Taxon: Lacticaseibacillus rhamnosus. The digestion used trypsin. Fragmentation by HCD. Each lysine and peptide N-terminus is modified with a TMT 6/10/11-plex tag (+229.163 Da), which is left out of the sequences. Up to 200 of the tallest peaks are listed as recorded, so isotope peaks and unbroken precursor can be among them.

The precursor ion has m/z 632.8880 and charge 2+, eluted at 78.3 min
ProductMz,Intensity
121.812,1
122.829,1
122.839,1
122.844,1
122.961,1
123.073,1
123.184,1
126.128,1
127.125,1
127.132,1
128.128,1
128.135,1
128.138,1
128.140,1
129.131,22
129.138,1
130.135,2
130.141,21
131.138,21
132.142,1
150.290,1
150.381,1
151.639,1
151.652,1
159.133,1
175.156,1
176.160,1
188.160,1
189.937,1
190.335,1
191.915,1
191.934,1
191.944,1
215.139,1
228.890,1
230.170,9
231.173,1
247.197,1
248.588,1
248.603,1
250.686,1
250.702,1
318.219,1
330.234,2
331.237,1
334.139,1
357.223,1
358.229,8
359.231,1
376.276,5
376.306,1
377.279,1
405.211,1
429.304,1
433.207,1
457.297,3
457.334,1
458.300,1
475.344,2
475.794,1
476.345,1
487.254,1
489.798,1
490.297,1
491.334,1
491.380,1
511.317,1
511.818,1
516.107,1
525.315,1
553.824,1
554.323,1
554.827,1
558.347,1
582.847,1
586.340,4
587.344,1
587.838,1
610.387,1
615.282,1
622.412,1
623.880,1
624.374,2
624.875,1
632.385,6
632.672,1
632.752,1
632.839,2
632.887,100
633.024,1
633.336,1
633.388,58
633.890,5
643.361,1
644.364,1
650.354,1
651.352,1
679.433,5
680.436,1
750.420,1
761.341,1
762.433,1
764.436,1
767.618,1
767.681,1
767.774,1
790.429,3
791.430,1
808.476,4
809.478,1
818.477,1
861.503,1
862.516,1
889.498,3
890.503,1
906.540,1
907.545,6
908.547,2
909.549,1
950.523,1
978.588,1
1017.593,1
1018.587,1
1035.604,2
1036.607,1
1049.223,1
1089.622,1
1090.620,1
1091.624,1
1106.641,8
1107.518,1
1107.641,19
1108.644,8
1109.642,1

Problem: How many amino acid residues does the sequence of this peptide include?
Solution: It has 7 residues.

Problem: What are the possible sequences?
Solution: QVEGFVK (near certain, 99%)

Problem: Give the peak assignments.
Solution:
reporter: 126.128
reporter: 127.125
reporter: 127.132
reporter: 128.128
reporter: 128.135
reporter: 128.138
reporter: 128.140
reporter: 129.131
reporter: 129.138
reporter: 130.135
reporter: 130.141
reporter: 131.138
reporter 13C: 132.142
whole tag: 230.170
whole tag 13C: 231.173
a1: 330.234
a1 13C: 331.237
int EGF: 334.139
b1: 358.229
b1 13C: 359.231
y1: 376.276
y1 13C: 377.279
a2: 429.304
int VEGF: 433.207
b2: 457.297
y2-H2O: 457.334
b2 13C: 458.300
y2: 475.344
y2 13C: 476.345
a3: 558.347
b3: 586.340
b3 13C: 587.344
y3: 622.412
p-H2O 2+: 623.880
p-NH3 2+: 624.374
p-NH3 2+ 13C: 624.875
p 2+: 632.887
p 2+ 13C: 633.388
p 2+ 13C2: 633.890
b4: 643.361
b4 13C: 644.364
y4: 679.433
y4 13C: 680.436
a5: 762.433
b5: 790.429
b5 13C: 791.430
y5: 808.476
y5 13C: 809.478
a6: 861.503
b6: 889.498
b6 13C: 890.503
y6: 907.545
y6 13C: 908.547
y6 13C2: 909.549

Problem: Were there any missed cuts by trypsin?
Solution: Zero missed sites.

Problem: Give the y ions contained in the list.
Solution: y1, y2, y3, y4, y5 and y6.

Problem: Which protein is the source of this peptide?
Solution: Uncharacterized protein (BWR10_10840, A0A179YEG0), residues 40 to 46 (not unique: other genes encoding it, 1).

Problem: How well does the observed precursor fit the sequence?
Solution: Referenced to the computed m/z of 632.8869, the error is +1.7 ppm.